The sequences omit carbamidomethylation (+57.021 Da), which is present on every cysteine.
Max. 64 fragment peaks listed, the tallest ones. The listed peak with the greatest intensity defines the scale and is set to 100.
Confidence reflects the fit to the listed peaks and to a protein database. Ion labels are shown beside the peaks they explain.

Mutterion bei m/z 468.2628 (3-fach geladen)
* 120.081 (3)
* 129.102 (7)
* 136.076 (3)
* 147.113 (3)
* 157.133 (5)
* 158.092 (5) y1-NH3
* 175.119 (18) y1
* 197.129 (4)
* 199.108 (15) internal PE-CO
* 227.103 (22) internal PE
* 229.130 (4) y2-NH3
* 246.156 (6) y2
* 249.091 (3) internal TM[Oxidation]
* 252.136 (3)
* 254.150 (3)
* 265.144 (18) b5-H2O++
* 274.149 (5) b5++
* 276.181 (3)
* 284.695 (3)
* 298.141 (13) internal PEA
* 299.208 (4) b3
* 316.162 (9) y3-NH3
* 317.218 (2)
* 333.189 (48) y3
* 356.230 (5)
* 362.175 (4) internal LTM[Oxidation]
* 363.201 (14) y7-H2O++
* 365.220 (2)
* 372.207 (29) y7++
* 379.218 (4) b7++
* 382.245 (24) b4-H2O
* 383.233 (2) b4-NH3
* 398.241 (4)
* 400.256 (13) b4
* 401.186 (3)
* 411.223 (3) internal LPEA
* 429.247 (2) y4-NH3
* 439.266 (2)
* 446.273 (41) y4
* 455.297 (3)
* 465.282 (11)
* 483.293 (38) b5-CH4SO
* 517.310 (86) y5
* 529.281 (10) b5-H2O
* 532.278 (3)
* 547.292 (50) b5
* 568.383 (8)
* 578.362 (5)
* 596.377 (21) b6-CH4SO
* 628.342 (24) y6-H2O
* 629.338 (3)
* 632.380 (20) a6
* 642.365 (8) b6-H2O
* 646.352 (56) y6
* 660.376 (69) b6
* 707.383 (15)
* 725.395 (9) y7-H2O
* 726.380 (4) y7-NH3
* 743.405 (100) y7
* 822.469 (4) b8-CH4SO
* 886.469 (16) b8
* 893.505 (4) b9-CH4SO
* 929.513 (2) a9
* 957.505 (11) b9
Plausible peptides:
1) KGLTM[Oxidation]LPEAISAR, probability 99%
Modified residues: oxidation on M5; Molecular formula: C60H107N17O19S; Calculated monoisotopic mass: 1401.7650 Da; Explained intensity: 89%; Backbone bonds with an ion: 10 of 12; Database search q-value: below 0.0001; Neutral mass: 1401.767 Da; Order not fixed by the main ion series: K1-L3

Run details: The sample comes from Lathyrus oleraceus. The study asks how lipids move from the chloroplast envelope to the thylakoid membrane, testing for direct membrane contacts. Pea chloroplast membranes were split into inner envelope and thylakoid fractions and then separated on continuous sucrose gradients. Serial gradient fractions were profiled by proteomics to find proteins enriched in an intermediate-density membrane population. Experimental condition: material: chloroplast membrane fraction; extract: sucrose gradient membrane fraction, in-gel tryptic digest. The protein sample was treated with trypsin for digestion. The data come from Orbitrap Eclipse.